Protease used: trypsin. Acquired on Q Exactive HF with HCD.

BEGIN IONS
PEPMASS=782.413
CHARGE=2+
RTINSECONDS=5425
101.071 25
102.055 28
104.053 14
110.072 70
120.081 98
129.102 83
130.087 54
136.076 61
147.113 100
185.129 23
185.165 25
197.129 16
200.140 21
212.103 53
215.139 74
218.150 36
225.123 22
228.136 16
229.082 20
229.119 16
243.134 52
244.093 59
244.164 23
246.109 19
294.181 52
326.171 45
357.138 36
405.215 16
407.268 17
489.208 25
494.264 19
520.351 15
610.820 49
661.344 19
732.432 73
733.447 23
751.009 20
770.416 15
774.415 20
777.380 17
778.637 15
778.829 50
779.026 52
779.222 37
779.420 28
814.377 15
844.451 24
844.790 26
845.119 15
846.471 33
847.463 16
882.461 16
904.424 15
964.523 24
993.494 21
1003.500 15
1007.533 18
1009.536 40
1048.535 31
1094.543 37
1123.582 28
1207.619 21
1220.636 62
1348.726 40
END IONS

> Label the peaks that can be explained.
y1 +K	147.113
y2 +F	294.181
y3 +I	407.268
y4 +I	520.351
y6 +PD	732.432
y7 +N	846.471
y8 +Y	1009.536
y9 +N	1123.582
y10 +P	1220.636
y10^2+	610.820
y11^2+ +T	661.344
b2 +EL	243.134
y1-H2O	129.102
y1-NH3	130.087
b2-H2O	225.123
b3-H2O	326.171
b7-H2O	814.377
a1	102.055
a2	215.139
internal PN	212.103
internal DI	229.119
internal PNYN	489.208
immonium F	120.081
immonium Y	136.076

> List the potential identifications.
ELTPNYNPDIIFK, 90%

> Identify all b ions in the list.
b2.

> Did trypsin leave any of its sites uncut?
No site was missed.

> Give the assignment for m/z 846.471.
The m/z 846.471 peak is y7, meaning the last 7 residues (NPDIIFK), charge 1+.